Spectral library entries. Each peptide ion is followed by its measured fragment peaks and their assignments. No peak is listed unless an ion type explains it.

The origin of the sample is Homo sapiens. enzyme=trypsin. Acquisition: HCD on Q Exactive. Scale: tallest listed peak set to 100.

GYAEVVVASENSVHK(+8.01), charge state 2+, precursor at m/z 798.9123
110.072	23	imm. H
136.076	46	imm. Y
155.127	21	y_1
193.098	52	a_2
201.088	51	int. AE
221.094	39	b_2
274.178	24	y_2-H2O
292.130	24	b_3
292.186	41	y_2
300.155	33	int. AEV
421.172	51	b_4
520.236	26	b_5
619.307	24	b_6
721.374	26	y_6
808.398	31	y_7
879.444	100	y_8
978.520	82	y_9
1077.585	81	y_10
1176.637	33	y_11
Confidence in the match: confident, 99%

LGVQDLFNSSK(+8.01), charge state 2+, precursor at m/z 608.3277
101.072	31	imm. Q
120.081	27	imm. F
129.103	30	int. GV-CO
137.116	11	y_1-H2O
143.118	13	a_2
155.128	12	y_1
157.098	14	int. GV
171.113	50	b_2
200.140	11	int. VQ-CO
201.123	5	int. DL-CO
202.083	6	int. NS
224.149	6	y_2-H2O
228.135	23	int. VQ
229.119	4	int. DL
242.159	23	y_2
244.093	19	int. QD
262.118	10	int. FN
270.181	17	b_3
285.156	12	int. GVQ
311.180	4	y_3-H2O
329.191	32	y_3
343.162	8	int. VQD
357.177	10	int. QDL
398.242	5	b_4
400.182	7	int. GVQD
426.208	9	y_4-NH3
443.235	51	y_4
464.735	34	y_8-H2O++
473.739	6	y_8++
474.240	6	y_8++ isotope
495.256	5	b_5-H2O
523.274	4	y_9++
573.279	7	y_5-NH3
590.304	59	y_5
599.322	4	precursor-H2O++
703.387	51	y_6
801.389	7	y_7-NH3
818.415	100	y_7
928.458	18	y_8-H2O
929.448	50	y_8-NH3
946.475	73	y_8
1045.539	15	y_9
1102.565	55	y_10
Confidence in the match: confident, 99%

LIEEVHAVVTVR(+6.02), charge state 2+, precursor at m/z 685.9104
110.072	53	imm. H
173.129	15	int. VT-CO
181.139	22	y_1
199.181	87	a_2
201.124	8	int. VT
227.176	39	b_2
259.094	15	int. EE
308.170	8	int. VHA
356.220	13	b_3
364.232	9	y_3-NH3
372.178	11	int. IEE
381.256	16	y_3
394.250	31	y_7++
471.246	8	int. IEEV
480.323	22	y_4
485.261	26	b_4
563.819	19	y_10-H2O++
572.827	37	y_10++
579.392	26	y_5
629.368	20	y_11++
650.432	69	y_6
721.384	11	b_6
787.494	100	y_7
792.430	10	b_7
886.551	26	y_8
1015.590	21	y_9
1144.645	47	y_10
Confidence in the match: confident, 99%

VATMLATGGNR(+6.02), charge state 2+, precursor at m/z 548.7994
104.054	9	imm. M
143.118	27	a_2
145.097	4	int. AT-CO
171.113	39	b_2
173.093	9	int. AT
181.140	10	y_1
205.101	18	int. TM-CO
215.086	5	int. TM-H2O
217.138	6	int. ML-CO
233.096	22	int. TM
245.132	6	int. ML
254.151	21	b_3-H2O
272.161	31	b_3
278.155	2	y_2-NH3
286.123	11	int. ATM-H2O
304.133	6	int. ATM
316.169	3	int. MLA
328.169	5	int. TML-H2O
346.180	6	int. TML
352.204	4	y_3
385.195	5	b_4-H2O
392.201	3	y_4-NH3
403.202	3	b_4
409.227	26	y_4
417.218	7	int. ATML
454.741	3	y_9-H2O++
490.260	5	y_10-H2O++
493.247	2	y_5-NH3
498.275	2	b_5-H2O
510.274	50	y_5
563.303	7	y_6-H2O
564.287	4	y_6-NH3
581.311	100	y_6
676.381	5	y_7-H2O
694.396	79	y_7
825.435	28	y_8
908.479	3	y_9-H2O
926.485	37	y_9
997.521	15	y_10
Confidence in the match: confident, 99%